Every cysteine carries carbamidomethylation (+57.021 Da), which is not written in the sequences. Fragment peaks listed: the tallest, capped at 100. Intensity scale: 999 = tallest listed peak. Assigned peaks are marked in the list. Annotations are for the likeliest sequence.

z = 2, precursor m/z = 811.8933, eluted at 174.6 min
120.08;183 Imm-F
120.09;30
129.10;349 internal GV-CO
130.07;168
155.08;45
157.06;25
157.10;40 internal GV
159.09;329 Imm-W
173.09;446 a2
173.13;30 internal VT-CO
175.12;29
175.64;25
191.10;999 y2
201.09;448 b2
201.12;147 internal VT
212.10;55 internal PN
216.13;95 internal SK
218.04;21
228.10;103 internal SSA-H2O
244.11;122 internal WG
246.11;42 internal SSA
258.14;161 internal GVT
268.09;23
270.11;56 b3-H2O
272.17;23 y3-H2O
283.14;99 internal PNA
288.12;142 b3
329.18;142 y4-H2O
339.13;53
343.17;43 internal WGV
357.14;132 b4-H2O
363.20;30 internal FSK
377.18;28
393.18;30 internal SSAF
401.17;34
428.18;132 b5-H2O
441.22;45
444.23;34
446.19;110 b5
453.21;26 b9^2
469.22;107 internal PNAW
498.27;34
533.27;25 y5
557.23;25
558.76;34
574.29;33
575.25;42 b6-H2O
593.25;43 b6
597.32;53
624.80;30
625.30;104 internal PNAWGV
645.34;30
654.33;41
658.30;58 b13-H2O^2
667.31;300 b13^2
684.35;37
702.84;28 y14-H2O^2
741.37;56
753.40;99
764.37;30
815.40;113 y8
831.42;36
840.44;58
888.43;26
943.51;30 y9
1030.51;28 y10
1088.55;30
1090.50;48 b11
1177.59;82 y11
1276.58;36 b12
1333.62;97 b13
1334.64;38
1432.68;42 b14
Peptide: AESSAFSKPNAWGVTA, high
Mass error: -1.0 ppm
Backbone bonds with an ion: 11 of 15
Order not fixed by the main ion series: A1-E2, S4-A5, N10-A11, T15-A16

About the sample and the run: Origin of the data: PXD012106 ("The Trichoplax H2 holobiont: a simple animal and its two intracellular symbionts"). Organism: Trichoplax sp. H2. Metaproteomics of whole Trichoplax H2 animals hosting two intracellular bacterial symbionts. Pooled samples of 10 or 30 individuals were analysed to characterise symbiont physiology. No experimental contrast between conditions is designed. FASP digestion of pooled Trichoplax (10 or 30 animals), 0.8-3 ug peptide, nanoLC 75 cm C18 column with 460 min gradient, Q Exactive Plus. Sample details: material: whole animals. enzyme=trypsin. Fragmentation was carried out by HCD.